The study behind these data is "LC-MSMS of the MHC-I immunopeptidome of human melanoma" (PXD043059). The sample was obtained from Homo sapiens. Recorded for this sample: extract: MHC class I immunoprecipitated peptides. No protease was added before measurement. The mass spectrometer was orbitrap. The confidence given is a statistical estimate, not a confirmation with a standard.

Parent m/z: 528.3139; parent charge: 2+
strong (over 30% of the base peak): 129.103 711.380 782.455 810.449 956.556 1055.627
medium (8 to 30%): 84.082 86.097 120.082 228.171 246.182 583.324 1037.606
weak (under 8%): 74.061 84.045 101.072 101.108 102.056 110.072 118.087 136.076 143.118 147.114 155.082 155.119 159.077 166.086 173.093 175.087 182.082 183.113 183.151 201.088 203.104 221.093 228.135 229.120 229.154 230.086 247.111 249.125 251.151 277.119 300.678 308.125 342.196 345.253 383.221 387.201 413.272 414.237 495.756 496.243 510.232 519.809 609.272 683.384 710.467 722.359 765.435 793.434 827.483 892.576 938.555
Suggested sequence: TERPVQVKV - secure
PTMs: none; Theoretical neutral mass: 1054.6135 Da; Precursor mass error: -0.2 ppm; Share of listed intensity explained: 58%; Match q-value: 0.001; Protein match: Exocyst complex component 1 (EXOC1, Q9NV70); Protein positions: 44-52; Precursor neutral mass: 1054.613 Da; Residues the ladder does not order: T1-E2, P4-V5
Identified fragments: 118.087 [y1+]; 246.182 [y2+]; 345.253 [y3+]; 413.272 [y7++]; 387.201 [b3+]; 583.324 [b5+]; 711.380 [b6+]; 810.449 [b7+]; 938.555 [b8+]; 228.171 [y2-H2O+]; 229.154 [y2-NH3+]; 793.434 [b7-NH3+]; 74.061 [a1+]; 203.104 [a2+]; 683.384 [a6+]; 782.455 [a7+]; 519.809 [parent-NH3++]; 1055.627 [parent+]; 84.045 [Imm-E-H2O]; 84.082 [Imm-K-NH3]; 101.072 [Imm-Q]; 101.108 [Imm-K]; 102.056 [Imm-E]